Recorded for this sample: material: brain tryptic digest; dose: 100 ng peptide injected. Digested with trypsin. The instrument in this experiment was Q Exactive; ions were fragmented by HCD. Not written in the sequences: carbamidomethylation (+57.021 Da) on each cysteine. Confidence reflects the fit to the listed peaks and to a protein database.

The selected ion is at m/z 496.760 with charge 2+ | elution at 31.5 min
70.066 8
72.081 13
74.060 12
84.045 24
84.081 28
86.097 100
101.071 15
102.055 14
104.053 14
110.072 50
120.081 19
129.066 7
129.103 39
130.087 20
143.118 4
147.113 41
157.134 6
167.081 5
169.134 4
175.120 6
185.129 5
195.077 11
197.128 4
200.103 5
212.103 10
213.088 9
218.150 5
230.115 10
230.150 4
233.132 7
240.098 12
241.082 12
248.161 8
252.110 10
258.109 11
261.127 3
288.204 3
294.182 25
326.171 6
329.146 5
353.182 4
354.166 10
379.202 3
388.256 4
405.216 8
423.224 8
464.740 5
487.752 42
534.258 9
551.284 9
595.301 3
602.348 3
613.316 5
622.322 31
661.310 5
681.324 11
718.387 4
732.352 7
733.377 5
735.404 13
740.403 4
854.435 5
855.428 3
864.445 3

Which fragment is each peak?
147.113 [y1+]; 294.182 [y2+]; 423.224 [y3+]; 551.284 [y4+]; 622.322 [y5+]; 735.404 [y6+]; 864.445 [y7+]; 258.109 [b2+]; 129.103 [y1-H2O+]; 130.087 [y1-NH3+]; 405.216 [y3-H2O+]; 534.258 [y4-NH3+]; 240.098 [b2-H2O+]; 241.082 [b2-NH3+]; 353.182 [b3-H2O+]; 354.166 [b3-NH3+]; 681.324 [b6-H2O+]; 101.071 [a1+]; 230.115 [a2+]; 487.752 [parent-H2O++]; 157.134 [int(IA-CO)]; 185.129 [int(IA)]; 200.103 [int(AQ)]; 329.146 [int(AQE)]; 84.045 [immonium E-H2O]; 84.081 [immonium K-NH3]; 86.097 [immonium L/I]; 102.055 [immonium E]; 120.081 [immonium F]

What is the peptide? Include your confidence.
#1 QEIAQEFK 0.99

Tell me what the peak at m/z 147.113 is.
Identity of m/z 147.113: y1+ - the last residue (K), charge 1+.

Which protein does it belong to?
Annexin A5 (Anxa5, P48036), residues 49 to 56.